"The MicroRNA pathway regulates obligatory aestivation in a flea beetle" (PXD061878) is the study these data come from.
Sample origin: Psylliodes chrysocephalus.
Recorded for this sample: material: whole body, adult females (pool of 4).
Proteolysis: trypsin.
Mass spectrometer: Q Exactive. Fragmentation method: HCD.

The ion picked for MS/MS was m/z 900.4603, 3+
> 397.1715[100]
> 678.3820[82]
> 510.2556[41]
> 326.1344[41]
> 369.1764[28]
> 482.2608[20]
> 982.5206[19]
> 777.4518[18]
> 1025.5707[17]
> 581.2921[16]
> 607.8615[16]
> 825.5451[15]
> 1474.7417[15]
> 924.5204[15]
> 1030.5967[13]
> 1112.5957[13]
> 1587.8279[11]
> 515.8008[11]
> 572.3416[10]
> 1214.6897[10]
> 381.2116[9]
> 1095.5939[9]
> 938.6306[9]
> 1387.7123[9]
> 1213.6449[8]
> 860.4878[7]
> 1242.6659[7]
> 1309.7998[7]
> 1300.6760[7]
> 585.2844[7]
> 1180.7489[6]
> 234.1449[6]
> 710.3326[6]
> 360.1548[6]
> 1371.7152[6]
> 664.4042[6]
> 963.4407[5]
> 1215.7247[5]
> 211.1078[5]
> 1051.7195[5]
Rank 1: [Gln->pyro-Glu]-QVDAIAESTTILSSSTSTFVPSLFSK (confident, 99%)
Modified residues: cyclisation to pyroglutamate on the N-terminus
Molecular formula: C120H191N27O43
Calculated mass: 2698.3589 Da
Share of listed intensity explained: 72%
Bonds covered: 18 of 25
Protein's organism: Psylliodes chrysocephalus
Order taken from the database: Q1-V2, S8-I11, P21-L23, S25-K26
Fragment annotation: 234.1449 [y2], 381.2116 [y3], 678.3820 [y6], 777.4518 [y7], 924.5204 [y8], 1025.5707 [y9], 1112.5957 [y10], 1213.6449 [y11], 1300.6760 [y12], 1387.7123 [y13], 1474.7417 [y14], 1587.8279 [y15], 211.1078 [b2], 326.1344 [b3], 397.1715 [b4], 510.2556 [b5], 581.2921 [b6], 710.3326 [b7], 369.1764 [a4], 482.2608 [a5]
Likely interfering peptide: IPGPDGLPIIGLALEFIGSSSEIFKK (3+), giving 664.4042 [y5], 860.4878 [b9], 982.5206 [y9], 1030.5967 [b11], 1242.6659 [y11], 1371.7152 [y12]